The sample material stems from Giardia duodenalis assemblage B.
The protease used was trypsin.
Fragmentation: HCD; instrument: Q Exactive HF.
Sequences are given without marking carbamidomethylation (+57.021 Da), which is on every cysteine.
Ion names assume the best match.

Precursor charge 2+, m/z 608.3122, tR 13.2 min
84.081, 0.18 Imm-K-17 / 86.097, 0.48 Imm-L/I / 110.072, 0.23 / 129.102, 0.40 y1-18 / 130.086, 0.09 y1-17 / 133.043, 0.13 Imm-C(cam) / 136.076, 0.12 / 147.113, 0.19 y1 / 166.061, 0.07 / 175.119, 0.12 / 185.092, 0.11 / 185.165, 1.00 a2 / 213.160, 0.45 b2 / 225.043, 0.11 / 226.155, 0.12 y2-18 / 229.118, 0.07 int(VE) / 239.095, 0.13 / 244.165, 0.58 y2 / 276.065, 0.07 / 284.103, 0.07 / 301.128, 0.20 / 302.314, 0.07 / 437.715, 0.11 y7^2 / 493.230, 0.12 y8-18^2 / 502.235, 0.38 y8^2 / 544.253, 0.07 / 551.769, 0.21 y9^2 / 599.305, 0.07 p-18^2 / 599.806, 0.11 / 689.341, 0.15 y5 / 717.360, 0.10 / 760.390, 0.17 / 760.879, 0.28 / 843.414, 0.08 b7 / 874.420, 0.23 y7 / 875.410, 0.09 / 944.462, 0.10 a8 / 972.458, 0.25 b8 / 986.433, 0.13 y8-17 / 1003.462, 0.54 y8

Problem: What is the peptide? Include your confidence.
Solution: LVENACREPK (confident)

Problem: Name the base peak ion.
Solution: The peak at m/z 185.165 comes from a2, that is, the first 2 residues (LV), charge 1+, minus CO.

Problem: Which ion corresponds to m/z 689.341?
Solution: The m/z 689.341 peak is y5, meaning the last 5 residues (CREPK), charge 1+.